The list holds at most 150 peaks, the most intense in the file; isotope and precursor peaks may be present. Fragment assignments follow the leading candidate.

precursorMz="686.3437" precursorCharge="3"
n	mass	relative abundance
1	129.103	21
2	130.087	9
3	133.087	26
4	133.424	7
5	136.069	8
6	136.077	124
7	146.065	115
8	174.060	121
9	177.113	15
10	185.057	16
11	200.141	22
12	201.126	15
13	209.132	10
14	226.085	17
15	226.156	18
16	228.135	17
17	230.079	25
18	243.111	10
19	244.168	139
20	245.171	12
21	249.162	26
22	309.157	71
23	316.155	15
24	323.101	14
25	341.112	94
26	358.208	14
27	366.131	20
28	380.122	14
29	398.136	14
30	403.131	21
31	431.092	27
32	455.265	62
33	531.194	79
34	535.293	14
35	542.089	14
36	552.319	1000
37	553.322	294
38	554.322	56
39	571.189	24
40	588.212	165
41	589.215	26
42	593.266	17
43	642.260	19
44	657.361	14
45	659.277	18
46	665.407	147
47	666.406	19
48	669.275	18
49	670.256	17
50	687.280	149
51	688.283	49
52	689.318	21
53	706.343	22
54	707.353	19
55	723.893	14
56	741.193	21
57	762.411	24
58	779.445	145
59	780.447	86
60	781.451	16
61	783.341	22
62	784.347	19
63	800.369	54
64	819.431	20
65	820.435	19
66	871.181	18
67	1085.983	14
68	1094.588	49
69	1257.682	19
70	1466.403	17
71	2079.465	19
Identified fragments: 129.103 y1-H2O, 130.087 y1-NH3, 136.077 immonium Y, 146.065 a1, 174.060 b1, 226.156 y2-H2O, 228.135 y4^2, 230.079 internal DN, 243.111 internal NQ, 244.168 y2, 245.171 y2 M+1, 309.157 internal PPN, 316.155 internal SDL, 358.208 y3, 366.131 internal YSD, 403.131 b3, 455.265 y4, 531.194 b4, 535.293 y5-NH3, 552.319 y5, 553.322 y5 M+1, 554.322 y5 M+2, 571.189 b5-NH3, 588.212 b5, 589.215 b5 M+1, 665.407 y6, 666.406 y6 M+1, 669.275 b6-H2O, 670.256 b6-NH3, 762.411 y7-NH3, 779.445 y7, 780.447 y7 M+1, 781.451 y7 M+2, 783.341 b7-NH3, 784.347 b7-NH3 M+1, 800.369 b7, 819.431 y15-NH3^2, 1094.588 y10
Putative IDs: {"(+42.01)-MDNQGVIYSDLNLPPNPK": "99%"}
Modifications: acetylation on the N-terminus; Error: +7.6 ppm; Bonds covered: 12 of 17; Source protein: NKG2-A/NKG2-B type II integral membrane protein (KLRC1, P26715); Location: 1-18; Precursor neutral mass: 2056.009 Da; Residues whose order the peaks leave open: D2-N3, V6-I7, S9-L11, P17-K18

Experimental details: This one is from Homo sapiens. The peptides come from proteins digested with trypsin. Fragmentation type: HCD.